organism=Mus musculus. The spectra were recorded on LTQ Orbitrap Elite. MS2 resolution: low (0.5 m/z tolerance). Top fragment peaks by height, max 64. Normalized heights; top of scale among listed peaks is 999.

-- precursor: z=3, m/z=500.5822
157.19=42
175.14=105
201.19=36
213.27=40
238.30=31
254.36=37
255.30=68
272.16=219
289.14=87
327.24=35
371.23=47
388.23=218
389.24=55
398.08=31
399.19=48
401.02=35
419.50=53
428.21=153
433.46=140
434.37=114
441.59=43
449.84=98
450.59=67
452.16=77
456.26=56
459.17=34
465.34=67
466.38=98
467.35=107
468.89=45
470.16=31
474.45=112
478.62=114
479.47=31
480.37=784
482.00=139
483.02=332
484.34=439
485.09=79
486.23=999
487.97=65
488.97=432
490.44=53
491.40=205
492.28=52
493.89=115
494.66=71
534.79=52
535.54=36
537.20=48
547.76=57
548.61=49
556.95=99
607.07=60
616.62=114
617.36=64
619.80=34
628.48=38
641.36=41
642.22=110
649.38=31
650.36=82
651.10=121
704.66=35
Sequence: VAIM[+15.9949]IT[+79.9663]NFELPR - 98%
Elemental formula: C64H107N16O21PS
Precursor mass error: -0.5 ppm
Intensity explained: 25%
Bond coverage: 5 of 11
Species: Mus musculus
Residues the ladder does not order: V1-I5, N7-F8, E9-L10
Peak annotations:
486.23: y8-H3PO4 2+
272.16: y2
388.23: y6 2+
493.89: b8 2+
478.62: y7 2+
616.62: y10-H3PO4 2+
175.14: y1